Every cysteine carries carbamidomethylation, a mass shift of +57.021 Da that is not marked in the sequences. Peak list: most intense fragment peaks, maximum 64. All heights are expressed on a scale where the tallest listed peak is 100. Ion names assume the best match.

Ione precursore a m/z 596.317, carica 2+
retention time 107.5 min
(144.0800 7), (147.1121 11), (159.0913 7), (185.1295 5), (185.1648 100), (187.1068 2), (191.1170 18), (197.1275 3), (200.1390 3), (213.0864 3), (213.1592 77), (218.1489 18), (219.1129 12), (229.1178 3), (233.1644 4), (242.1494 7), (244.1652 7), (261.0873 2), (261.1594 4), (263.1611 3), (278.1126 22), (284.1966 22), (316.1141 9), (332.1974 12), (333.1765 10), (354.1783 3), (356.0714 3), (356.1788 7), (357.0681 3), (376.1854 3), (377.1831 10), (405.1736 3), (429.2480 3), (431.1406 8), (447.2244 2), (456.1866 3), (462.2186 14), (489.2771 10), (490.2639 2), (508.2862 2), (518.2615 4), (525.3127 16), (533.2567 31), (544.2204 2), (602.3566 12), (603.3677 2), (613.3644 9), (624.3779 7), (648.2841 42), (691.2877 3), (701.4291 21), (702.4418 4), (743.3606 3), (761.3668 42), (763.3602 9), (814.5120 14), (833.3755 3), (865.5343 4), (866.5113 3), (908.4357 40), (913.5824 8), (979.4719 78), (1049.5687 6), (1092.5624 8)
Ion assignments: 185.16 (a2); 979.47 (y9); 213.16 (b2); 648.28 (y6); 761.37 (y7); 908.44 (y8); 533.26 (y5); 284.20 (b3); 191.12 (internal AF-CO); 218.15 (y2); 462.22 (y4); 219.11 (internal AF); 332.20 (internal LAF); 147.11 (y1); 333.18 (y3); 316.11 (internal DAE); 431.14 (internal DAED); 1092.56 (y10); 185.13 (internal LA); 233.16 (internal FL-CO); 261.16 (internal FL); 743.36 (y7-H2O); 376.19 (internal FLD); 200.14 (y2-H2O); 229.12 (internal LD); 447.22 (internal AFLD)
First choice: VLAFLDAEDAK [0.99]
Modified residues: none; Theoretical neutral mass: 1190.6183 Da; Matched intensity: 71%; Bond coverage: 10 of 10; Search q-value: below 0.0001; Protein match: Small ribosomal subunit protein bS1 (rpsA, Q6MP05); Position in protein: 11-21; Organism: Bdellovibrio bacteriovorus; Measured neutral mass: 1190.619 Da
Further peaks fit a co-eluting peptide: YNVIVLSVAGR (2+, m/z 595.85): 278.11 (b2); 377.18 (b3); 489.28 (y5); 490.26 (b4); 701.43 (y7); 814.51 (y8); 913.58 (y9)

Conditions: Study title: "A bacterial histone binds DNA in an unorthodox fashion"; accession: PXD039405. The sample: organism: Bdellovibrio bacteriovorus; material: cells; extract: whole cell extract; method: Q Exactive, HCD, 120 min gradient. Protein cleavage by trypsin. Tandem mass spectra were obtained by HCD.